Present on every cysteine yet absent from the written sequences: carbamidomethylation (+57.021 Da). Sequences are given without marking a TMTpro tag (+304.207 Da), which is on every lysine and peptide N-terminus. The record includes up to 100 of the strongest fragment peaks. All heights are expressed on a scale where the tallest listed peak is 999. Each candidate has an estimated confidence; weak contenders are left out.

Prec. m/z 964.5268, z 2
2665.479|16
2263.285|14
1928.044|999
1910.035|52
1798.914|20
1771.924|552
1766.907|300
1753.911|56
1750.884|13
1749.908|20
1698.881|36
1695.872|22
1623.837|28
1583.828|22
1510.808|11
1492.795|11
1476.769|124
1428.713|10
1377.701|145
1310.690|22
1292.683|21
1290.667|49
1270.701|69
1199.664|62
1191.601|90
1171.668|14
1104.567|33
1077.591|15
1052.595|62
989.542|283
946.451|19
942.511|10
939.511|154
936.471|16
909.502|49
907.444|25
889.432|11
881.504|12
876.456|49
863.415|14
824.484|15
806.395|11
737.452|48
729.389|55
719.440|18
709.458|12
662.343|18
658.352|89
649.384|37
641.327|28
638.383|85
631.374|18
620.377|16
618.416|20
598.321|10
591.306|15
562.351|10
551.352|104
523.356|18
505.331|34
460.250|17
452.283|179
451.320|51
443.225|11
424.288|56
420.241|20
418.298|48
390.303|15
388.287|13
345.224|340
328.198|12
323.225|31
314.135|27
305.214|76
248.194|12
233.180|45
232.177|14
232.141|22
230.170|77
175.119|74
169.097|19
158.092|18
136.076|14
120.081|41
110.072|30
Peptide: FVSVSDLFAPTDLGR
Confidence: 0.99
Molecular formula: C82[13C]7H139N19[15N]2O26
Precursor mass error: +0.8 ppm
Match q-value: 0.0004
Protein match: Rab GDP dissociation inhibitor (GDI2, A0A9F3QTF2)
Protein's organism: Python bivittatus
Residues the ladder does not order: P10-T11
Identified fragments: {"1928.044": "precursor", "345.224": "y3", "989.542": "y9", "452.283": "b1", "939.511": "b6", "1377.701": "y13", "1476.769": "y14", "551.352": "b2", "1191.601": "y11", "658.352": "y6", "638.383": "b3", "305.214": "intact tag", "175.119": "y1", "1270.701": "b9", "1052.595": "b7", "1199.664": "b8", "424.288": "a1", "729.389": "y7", "1290.667": "y12", "876.456": "y8", "737.452": "b4", "120.081": "F immonium", "1104.567": "y10", "641.327": "y6-17", "314.135": "int PTD", "1583.828": "b12", "232.141": "y2", "169.097": "int AP", "523.356": "a2", "158.092": "y1-17", "719.440": "b4-18", "460.250": "y4", "620.377": "b3-18", "824.484": "b5", "1171.668": "a8", "709.458": "a4", "328.198": "y3-17", "443.225": "y4-17"}

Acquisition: The sample under study is from Python bivittatus. Recorded for this sample: material: heart ventricle tissue; mixed: pooled feeding timepoints (TMT multiplex). Proteolysis was carried out with trypsin. The measurements were made on Q Exactive HF-X. Charge deconvolution was applied to those fragments whose charge was readable.